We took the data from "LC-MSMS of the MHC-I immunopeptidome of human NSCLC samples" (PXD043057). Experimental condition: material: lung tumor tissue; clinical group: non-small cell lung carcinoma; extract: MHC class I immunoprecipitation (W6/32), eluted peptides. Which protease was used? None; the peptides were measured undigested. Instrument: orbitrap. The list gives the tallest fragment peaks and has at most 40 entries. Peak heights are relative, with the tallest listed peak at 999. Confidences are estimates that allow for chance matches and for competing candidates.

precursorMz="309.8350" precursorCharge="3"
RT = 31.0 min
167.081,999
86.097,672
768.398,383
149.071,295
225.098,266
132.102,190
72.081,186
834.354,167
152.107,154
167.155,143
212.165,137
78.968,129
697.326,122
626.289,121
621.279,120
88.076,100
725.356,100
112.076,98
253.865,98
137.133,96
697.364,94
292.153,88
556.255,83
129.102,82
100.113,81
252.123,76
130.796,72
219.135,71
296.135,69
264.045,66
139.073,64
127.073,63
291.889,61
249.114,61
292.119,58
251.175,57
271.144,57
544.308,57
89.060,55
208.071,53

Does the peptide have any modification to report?
Modifications to report: none.

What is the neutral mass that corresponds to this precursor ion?
The value is 926.483 Da, the product of (m/z − 1.00728) and 3.

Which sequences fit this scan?
SHASKDVAI
Est. probability: 99%
Alternatives: none

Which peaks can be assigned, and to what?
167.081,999 [none]
86.097,672 [L/I immonium]
768.398,383 [none]
149.071,295 [none]
225.098,266 [b2]
132.102,190 [y1]
72.081,186 [V immonium]
834.354,167 [none]
152.107,154 [none]
167.155,143 [none]
212.165,137 [none]
78.968,129 [none]
697.326,122 [none]
626.289,121 [b6]
621.279,120 [none]
88.076,100 [none]
725.356,100 [b7]
112.076,98 [none]
253.865,98 [none]
137.133,96 [none]
697.364,94 [a7]
292.153,88 [none]
556.255,83 [none]
129.102,82 [none]
100.113,81 [none]
252.123,76 [none]
130.796,72 [none]
219.135,71 [none]
296.135,69 [b3]
264.045,66 [none]
139.073,64 [none]
127.073,63 [none]
291.889,61 [none]
249.114,61 [none]
292.119,58 [none]
251.175,57 [none]
271.144,57 [none]
544.308,57 [none]
89.060,55 [none]
208.071,53 [none]